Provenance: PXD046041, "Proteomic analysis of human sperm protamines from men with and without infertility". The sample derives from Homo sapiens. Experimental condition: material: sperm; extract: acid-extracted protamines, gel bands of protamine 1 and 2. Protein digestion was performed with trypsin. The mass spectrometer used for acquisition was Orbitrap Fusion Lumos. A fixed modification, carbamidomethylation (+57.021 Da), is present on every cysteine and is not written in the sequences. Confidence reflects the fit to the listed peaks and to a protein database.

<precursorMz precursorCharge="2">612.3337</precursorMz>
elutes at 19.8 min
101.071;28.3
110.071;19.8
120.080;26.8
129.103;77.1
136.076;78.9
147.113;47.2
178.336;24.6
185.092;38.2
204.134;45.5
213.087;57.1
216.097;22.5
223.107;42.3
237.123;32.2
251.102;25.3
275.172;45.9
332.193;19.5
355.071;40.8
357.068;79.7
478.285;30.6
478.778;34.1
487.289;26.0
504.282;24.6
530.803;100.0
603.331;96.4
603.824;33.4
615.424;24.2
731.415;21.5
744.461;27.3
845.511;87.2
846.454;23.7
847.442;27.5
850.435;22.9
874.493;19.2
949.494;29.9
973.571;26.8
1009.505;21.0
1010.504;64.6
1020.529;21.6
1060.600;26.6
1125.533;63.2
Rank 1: YSQTEKLVAGK (confidence 0.99)
Modified residues: none
Monoisotopic mass: 1222.6558 Da
Precursor error: -2.4 ppm
Matched intensity: 62%
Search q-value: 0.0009
Protein: Semenogelin-1 (SEMG1, P04279)
Termini: one end was not made by the enzyme
Identified fragments:
101.071 → imm. Q
129.103 → y1-H2O
136.076 → imm. Y
147.113 → y1
204.134 → y2
216.097 → int(SQ)
223.107 → a2
251.102 → b2
275.172 → y3
478.285 → y9-H2O²⁺
478.778 → y9-NH3²⁺
487.289 → y9²⁺
530.803 → y10²⁺
603.331 → p-H2O²⁺
603.824 → p-NH3²⁺
615.424 → y6
744.461 → y7
845.511 → y8
850.435 → b7
949.494 → b8
973.571 → y9
1020.529 → b9
1060.600 → y10